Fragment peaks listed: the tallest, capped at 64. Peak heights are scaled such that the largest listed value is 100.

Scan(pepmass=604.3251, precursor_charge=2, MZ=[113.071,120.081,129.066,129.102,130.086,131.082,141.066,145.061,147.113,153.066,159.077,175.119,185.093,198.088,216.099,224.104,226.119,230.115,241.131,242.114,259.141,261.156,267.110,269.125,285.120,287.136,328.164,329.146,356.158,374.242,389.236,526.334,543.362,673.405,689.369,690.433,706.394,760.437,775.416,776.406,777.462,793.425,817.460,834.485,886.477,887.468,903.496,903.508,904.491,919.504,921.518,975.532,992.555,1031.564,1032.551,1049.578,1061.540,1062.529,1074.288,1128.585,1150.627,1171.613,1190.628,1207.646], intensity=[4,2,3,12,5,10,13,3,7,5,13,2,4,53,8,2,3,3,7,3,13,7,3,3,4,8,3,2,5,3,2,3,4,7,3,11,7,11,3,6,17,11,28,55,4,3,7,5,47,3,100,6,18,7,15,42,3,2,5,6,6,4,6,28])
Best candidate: GTGAAGSFK(+57.02)LNK
How sure: favoured
Precursor neutral mass: 1206.636 Da
Interpreted peaks:
147.113  y1
261.156  y2
374.242  y3
921.518  y8
992.555  y9
1049.578  y10
1150.627  y11
159.077  b2
216.099  b3
287.136  b4
1061.540  b11
129.102  y1-H2O
130.086  y1-NH3
903.508  y8-H2O
904.491  y8-NH3
975.532  y9-NH3
1031.564  y10-H2O
1032.551  y10-NH3
141.066  b2-H2O
198.088  b3-H2O
269.125  b4-H2O
131.082  a2
259.141  a4
1207.646  p
129.066  internal GA
145.061  internal GS
230.115  internal TGA
120.081  Imm-F

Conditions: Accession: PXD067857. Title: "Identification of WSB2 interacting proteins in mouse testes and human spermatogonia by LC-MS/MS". The study covers Homo sapiens and Mus musculus. Experimental condition: material: testis lysate; treatment: control IgG pull-down. Digest: trypsin. Spectra were acquired on Orbitrap Fusion Lumos. The software merged each recognised isotope cluster into one peak at charge 1.